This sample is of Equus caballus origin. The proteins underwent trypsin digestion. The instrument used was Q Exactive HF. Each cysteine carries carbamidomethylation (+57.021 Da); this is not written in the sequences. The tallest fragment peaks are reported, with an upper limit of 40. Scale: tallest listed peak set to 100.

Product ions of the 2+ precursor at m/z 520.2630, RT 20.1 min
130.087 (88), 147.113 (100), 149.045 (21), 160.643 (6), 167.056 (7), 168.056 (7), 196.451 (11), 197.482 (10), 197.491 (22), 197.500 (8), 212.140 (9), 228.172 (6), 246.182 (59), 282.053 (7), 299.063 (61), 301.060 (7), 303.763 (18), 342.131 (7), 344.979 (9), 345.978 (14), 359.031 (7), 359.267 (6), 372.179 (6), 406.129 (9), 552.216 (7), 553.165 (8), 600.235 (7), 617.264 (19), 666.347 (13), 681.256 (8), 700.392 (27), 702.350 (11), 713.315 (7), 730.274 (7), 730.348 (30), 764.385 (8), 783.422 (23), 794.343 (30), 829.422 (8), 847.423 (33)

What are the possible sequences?
KM[+15.9949]M[+15.9949]EEIVK
Reliability: very high

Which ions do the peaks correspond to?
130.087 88 y1-17
147.113 100 y1
149.045 21 n/a
160.643 6 n/a
167.056 7 n/a
168.056 7 n/a
196.451 11 n/a
197.482 10 n/a
197.491 22 n/a
197.500 8 n/a
212.140 9 b2-64
228.172 6 y2-18
246.182 59 y2
282.053 7 n/a
299.063 61 n/a
301.060 7 n/a
303.763 18 n/a
342.131 7 n/a
344.979 9 n/a
345.978 14 n/a
359.031 7 n/a
359.267 6 y3
372.179 6 int. EEI
406.129 9 int. M[+15.9949]EE
552.216 7 b4
553.165 8 int. M[+15.9949]M[+15.9949]EE
600.235 7 n/a
617.264 19 b5-64
666.347 13 n/a
681.256 8 b5
700.392 27 y6-64
702.350 11 n/a
713.315 7 n/a
730.274 7 n/a
730.348 30 b6-64
764.385 8 y6
783.422 23 n/a
794.343 30 b6
829.422 8 n/a
847.423 33 y7-64

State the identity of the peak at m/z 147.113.
m/z: 147.113 | Ion: y1 | Description: the last residue (K), charge 1+